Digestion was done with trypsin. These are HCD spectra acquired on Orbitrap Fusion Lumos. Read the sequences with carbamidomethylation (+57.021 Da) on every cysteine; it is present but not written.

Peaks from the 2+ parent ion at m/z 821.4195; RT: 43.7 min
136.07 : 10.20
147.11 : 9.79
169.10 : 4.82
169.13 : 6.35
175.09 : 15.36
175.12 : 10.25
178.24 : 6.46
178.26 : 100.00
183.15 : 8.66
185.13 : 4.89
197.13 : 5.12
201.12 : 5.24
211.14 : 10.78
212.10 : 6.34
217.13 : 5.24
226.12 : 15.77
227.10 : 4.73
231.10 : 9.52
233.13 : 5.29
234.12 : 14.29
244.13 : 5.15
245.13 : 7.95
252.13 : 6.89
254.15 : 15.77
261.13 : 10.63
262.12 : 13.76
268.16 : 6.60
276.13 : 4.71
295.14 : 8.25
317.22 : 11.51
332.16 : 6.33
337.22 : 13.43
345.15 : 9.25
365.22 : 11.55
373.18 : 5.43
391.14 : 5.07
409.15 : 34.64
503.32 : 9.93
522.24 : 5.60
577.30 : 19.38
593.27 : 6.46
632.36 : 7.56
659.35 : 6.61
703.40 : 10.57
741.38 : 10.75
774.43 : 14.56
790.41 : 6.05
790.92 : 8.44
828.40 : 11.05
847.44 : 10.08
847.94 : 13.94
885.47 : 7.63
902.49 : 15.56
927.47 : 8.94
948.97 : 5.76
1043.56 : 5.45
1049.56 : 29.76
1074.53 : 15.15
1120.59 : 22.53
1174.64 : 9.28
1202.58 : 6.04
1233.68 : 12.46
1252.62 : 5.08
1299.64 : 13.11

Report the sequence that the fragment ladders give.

Taking the precursor at m/z 821.4195 with its charge of 2+, we get a neutral mass of 1640.824 Da.

Start at 19.018 (water plus a proton) and follow the y series from the C-terminus:
y1 147.11: +128.09 = K
y3 317.22: +170.11 = a gap that fits A + V, or G + L/I (order open)
y5 503.32: +186.10 = a gap that fits S + V (order open)
y6 632.36: +129.04 = E
y7 703.40: +71.04 = A
y8 774.43: +71.03 = A
y9 902.49: +128.06 = Q
y10 1049.56: +147.07 = F
y11 1120.59: +71.03 = A
y12 1233.68: +113.09 = L/I
Delta mass, final y ion to intact peptide (MH+): 408.15 = a gap that this step does not resolve

Stepping through the b ions from the N-terminus, beginning from a proton (1.007):
b2 262.12: +261.11 = a gap that fits F + N (order open)
b3 409.15: +147.03 = M(+15.99)
b4 522.24: +113.09 = L/I
b5 593.27: +71.03 = A

Result: [gap 261.11]M(ox)LAFQAAE[gap 186.10][gap 170.11]K, incomplete where a mass is shown. L = Leu or Ile.

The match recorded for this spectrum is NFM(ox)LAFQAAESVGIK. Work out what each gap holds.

Gap 261.11 -> NF (261.111)
Gap 186.10 -> SV (186.100)
Gap 170.11 -> GI (170.106)
Calculated mass 1640.823 Da; observed 1640.824 Da.

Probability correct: 99%
Peak annotations: 147.11 [y1] | 226.12 [internal SVG-H2O] | 234.12 [a2] | 244.13 [internal SVG] | 262.12 [b2] | 317.22 [y3] | 332.16 [internal M(ox)LA] | 345.15 [b3-CH4SO] | 391.14 [b3-H2O] | 409.15 [b3] | 503.32 [y5] | 522.24 [b4] | 593.27 [b5] | 632.36 [y6] | 703.40 [y7] | 774.43 [y8] | 885.47 [y9-NH3] | 902.49 [y9] | 1049.56 [y10] | 1120.59 [y11] | 1233.68 [y12]